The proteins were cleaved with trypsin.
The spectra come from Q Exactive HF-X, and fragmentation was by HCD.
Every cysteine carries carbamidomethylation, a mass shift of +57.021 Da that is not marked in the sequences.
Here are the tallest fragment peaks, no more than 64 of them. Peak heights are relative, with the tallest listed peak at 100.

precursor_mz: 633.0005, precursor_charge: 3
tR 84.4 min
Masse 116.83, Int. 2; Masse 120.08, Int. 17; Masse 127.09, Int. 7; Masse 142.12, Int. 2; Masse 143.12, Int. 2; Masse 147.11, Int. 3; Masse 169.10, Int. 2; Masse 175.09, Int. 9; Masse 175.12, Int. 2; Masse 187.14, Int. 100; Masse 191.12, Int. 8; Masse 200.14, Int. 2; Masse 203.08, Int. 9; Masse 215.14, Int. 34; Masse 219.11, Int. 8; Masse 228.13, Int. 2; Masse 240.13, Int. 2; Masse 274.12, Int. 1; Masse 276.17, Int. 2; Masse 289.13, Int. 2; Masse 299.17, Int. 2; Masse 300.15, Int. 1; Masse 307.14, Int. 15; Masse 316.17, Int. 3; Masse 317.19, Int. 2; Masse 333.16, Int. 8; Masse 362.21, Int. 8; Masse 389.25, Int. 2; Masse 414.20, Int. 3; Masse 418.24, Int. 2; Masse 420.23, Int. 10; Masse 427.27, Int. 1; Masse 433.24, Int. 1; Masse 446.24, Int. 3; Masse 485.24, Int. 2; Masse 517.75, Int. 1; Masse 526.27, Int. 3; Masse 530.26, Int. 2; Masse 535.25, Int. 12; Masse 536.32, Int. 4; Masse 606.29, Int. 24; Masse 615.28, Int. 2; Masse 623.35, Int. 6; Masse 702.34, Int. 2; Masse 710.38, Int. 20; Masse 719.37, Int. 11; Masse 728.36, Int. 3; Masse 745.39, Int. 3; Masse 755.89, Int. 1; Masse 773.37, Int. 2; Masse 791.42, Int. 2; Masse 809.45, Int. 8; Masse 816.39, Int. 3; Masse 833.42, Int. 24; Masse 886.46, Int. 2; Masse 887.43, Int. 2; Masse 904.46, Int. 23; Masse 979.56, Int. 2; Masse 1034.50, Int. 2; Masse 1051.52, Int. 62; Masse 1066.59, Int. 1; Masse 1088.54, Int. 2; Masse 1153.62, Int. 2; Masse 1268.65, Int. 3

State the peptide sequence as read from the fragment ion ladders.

The uncharged mass of the precursor at m/z 633.0005 (3+) is 1895.980 Da.

y ladder (C-terminus first), start = water + proton (19.018):
y1 175.12: +156.10 = R
y2 276.17: +101.05 = T
y3 389.25: +113.08 = L/I
y4 536.32: +147.07 = F
y5 623.35: +87.03 = S
y6 710.38: +87.03 = S
y7 809.45: +99.07 = V
y9 979.56: +170.11 = tentatively A + V, or G + L/I, order unknown
y10 1066.59: +87.03 = S
y11 1153.62: +87.03 = S
y12 1268.65: +115.03 = D
Remainder from the last y ion to MH+: 628.34 = a stretch that the mass alone does not identify

Beginning at a proton (1.007), read the b ions from the N-terminus:
b2 203.08: +202.07 = tentatively A + M, or D + S, order unknown
b3 316.17: +113.09 = L/I
b(n) 1088.54: +772.37 = a stretch that the mass alone does not identify

Joining the ladders at b 316.17 and y 1268.65: 313.17 = a stretch that the mass alone does not identify

That gives (202.07 Da)L(313.17 Da)DSS(170.11 Da)VSSFLTR; these steps do not settle the rest. Any L could be I.

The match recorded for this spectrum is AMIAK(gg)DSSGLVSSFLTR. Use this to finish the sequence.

AM weighs 202.078, for the gap of 202.07.
AK(gg) weighs 313.175, for the gap of 313.17.
GL weighs 170.106, for the gap of 170.11.
Peptide mass: 1895.977 Da (calculated).

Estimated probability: 99%
Peak labels:
y6	710.38
imm(F)	120.08
b2	203.08
a2	175.09
y7	809.45
y5	623.35
y4	536.32
y12	1268.65
b3	316.17
y9	979.56
y3	389.25
y11	1153.62
y1	175.12
b10	1088.54
y2	276.17
y14^2	791.42
y10	1066.59
int(IAK(gg))	427.27
y13^2	755.89
Probably co-isolated: TIFANLADICK [z=2] - y1 147.11, b2 215.14, y2 307.14, b3 362.21, y3 420.23, b4 433.24, y4 535.25, y5 606.29, y6 719.37, y7 833.42, y8 904.46, y9 1051.52